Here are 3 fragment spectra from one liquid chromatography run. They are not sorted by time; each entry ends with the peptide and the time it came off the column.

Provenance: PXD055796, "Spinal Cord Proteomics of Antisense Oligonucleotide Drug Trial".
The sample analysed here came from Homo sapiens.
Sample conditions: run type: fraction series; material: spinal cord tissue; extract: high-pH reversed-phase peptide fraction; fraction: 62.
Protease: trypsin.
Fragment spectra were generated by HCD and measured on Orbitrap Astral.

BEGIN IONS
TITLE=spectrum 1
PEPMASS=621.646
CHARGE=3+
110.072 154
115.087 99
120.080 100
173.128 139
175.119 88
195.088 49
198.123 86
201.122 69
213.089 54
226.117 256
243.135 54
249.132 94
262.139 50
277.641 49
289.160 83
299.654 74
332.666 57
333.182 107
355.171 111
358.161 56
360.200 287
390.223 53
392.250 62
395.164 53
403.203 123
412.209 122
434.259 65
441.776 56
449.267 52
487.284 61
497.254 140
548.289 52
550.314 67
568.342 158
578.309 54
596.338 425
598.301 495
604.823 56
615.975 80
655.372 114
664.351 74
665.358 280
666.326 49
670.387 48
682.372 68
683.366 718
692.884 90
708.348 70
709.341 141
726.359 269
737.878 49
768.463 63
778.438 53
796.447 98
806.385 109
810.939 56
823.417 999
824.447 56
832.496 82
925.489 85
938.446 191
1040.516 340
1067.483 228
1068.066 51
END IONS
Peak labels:
mz,ion
175.119,y1 +R
289.160,y2 +N
360.200,y3 +A
497.254,y4 +H
249.132,y4^2
598.301,y5 +T
299.654,y5^2
726.359,y6 +Q
823.417,y7 +P
412.209,y7^2
938.446,y8 +D
1067.483,y9 +E
392.250,b1 +(+304.21)-S
449.267,b2 +G
596.338,b3 +F
683.366,b4 +S
796.447,b5 +L
925.489,b6 +E
1040.516,b7 +D
708.348,y6-18
709.341,y6-17
355.171,y6-17^2
806.385,y7-17
403.203,y7-18^2
665.358,b4-18
778.438,b5-18
568.342,a3
655.372,a4
615.975,prec-17^3
173.128,internal-SL-28
198.123,internal-PQ-28
201.122,internal-SL
226.117,internal-PQ
243.135,internal-LE
358.161,internal-LED
110.072,Imm-H
120.080,Imm-F
Candidate: (+304.21)-SGFSLEDPQTHANR
Assignment confidence: 0.99
Next best: -
Retention time: 2.8 min

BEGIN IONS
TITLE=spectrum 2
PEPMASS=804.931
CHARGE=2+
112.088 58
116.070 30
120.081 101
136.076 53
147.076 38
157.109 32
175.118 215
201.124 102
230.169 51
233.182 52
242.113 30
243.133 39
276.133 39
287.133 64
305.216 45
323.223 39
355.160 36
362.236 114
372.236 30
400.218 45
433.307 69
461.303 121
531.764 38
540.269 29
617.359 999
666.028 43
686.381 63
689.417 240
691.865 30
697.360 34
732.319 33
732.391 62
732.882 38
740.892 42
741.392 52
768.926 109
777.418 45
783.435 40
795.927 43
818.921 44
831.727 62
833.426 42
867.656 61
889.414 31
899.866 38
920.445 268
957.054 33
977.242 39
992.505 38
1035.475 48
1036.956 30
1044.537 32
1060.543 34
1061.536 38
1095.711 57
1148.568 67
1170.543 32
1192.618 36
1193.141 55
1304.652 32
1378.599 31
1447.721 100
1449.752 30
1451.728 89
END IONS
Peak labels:
mz,ion
175.118,y1 +R
617.359,y5
732.391,y6 +N(+0.98)
920.445,y8 +MG
1035.475,y9 +D
1148.568,y10 +I
362.236,b1 +(+304.21)-G
461.303,b2 +V
689.417,b4 +ID
992.505,b7 +MGN(+0.98)
1192.618,b9 +SL
157.109,y1-18
287.133,y2-17
400.218,y3-17
1061.536,b8-18
433.307,a2
795.927,prec-18^2
201.124,internal-SL
243.133,internal-IE
112.088,Imm-R-17
305.216,tag ion
Candidate: (+304.21)-GVIDMGN(+0.98)SLIER
Assignment confidence: 0.99
Next best: -
Retention time: 8.8 min

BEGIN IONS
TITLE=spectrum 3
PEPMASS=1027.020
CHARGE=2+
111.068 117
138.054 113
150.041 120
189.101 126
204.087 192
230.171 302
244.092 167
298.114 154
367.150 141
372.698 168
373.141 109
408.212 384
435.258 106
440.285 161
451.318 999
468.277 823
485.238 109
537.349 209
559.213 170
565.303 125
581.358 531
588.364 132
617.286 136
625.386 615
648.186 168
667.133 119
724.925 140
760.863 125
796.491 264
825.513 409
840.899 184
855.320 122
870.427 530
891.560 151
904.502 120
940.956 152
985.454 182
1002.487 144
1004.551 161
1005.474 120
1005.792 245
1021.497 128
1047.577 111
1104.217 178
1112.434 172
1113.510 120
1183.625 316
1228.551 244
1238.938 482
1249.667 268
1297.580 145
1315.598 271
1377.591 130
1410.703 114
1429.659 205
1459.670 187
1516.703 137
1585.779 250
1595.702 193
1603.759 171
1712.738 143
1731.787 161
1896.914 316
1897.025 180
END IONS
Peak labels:
mz,ion
451.318,y1 +K(+304.21)
625.386,y3 +SS
825.513,y5 +SI
1183.625,y8 +N(+0.98)QD
1585.779,y11 +IC(+57.02)E
468.277,b1 +(+304.21)-Y
581.358,b2 +I
870.427,b4 +C(+57.02)E
985.454,b5 +N(+0.98)
1113.510,b6 +Q
1228.551,b7 +D
1315.598,b8 +S
1297.580,b8-18
440.285,a1
Candidate: (+304.21)-YIC(+57.02)EN(+0.98)QDSISSK(+304.21)
Assignment confidence: 0.95
Next best: -
Retention time: 4.9 min